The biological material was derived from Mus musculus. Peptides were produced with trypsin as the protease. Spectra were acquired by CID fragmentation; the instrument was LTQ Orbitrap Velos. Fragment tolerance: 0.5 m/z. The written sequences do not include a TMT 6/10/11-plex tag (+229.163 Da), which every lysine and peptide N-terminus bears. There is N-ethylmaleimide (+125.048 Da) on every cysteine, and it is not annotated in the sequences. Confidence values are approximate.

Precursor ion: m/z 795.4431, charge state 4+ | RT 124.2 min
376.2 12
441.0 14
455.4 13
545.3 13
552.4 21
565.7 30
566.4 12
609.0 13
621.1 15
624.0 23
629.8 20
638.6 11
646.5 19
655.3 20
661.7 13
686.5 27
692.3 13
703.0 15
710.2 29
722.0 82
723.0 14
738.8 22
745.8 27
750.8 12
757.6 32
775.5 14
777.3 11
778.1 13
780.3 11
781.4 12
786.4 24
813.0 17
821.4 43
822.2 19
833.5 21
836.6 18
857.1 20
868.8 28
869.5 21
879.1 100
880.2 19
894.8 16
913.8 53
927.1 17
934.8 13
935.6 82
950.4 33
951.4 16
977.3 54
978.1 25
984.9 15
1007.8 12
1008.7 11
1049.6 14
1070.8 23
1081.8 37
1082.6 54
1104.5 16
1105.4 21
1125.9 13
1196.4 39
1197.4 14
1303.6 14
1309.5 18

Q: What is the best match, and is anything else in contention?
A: SVEFEEMDILDQAALQHLFKK (prob. 99%)

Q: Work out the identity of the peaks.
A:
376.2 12 y1
441.0 14 y3²⁺
455.4 13 ?
545.3 13 b3
552.4 21 ?
565.7 30 y5²⁺
566.4 12 ?
609.0 13 ?
621.1 15 ?
624.0 23 ?
629.8 20 ?
638.6 11 ?
646.5 19 ?
655.3 20 ?
661.7 13 ?
686.5 27 y7²⁺
692.3 13 b4
703.0 15 b10-H2O²⁺
710.2 29 ?
722.0 82 y8²⁺
723.0 14 ?
738.8 22 ?
745.8 27 ?
750.8 12 ?
757.6 32 y9²⁺
775.5 14 ?
777.3 11 ?
778.1 13 ?
780.3 11 ?
781.4 12 ?
786.4 24 ?
813.0 17 ?
821.4 43 b5 or y10²⁺
822.2 19 ?
833.5 21 b12²⁺
836.6 18 ?
857.1 20 ?
868.8 28 ?
869.5 21 ?
879.1 100 y11²⁺ or y18³⁺
880.2 19 ?
894.8 16 ?
913.8 53 ?
927.1 17 ?
934.8 13 ?
935.6 82 y12²⁺
950.4 33 b6
951.4 16 b6 isotope
977.3 54 ?
978.1 25 ?
984.9 15 ?
1007.8 12 ?
1008.7 11 ?
1049.6 14 y14²⁺
1070.8 23 ?
1081.8 37 ?
1082.6 54 ?
1104.5 16 ?
1105.4 21 ?
1125.9 13 ?
1196.4 39 b8
1197.4 14 b8 isotope
1303.6 14 ?
1309.5 18 b9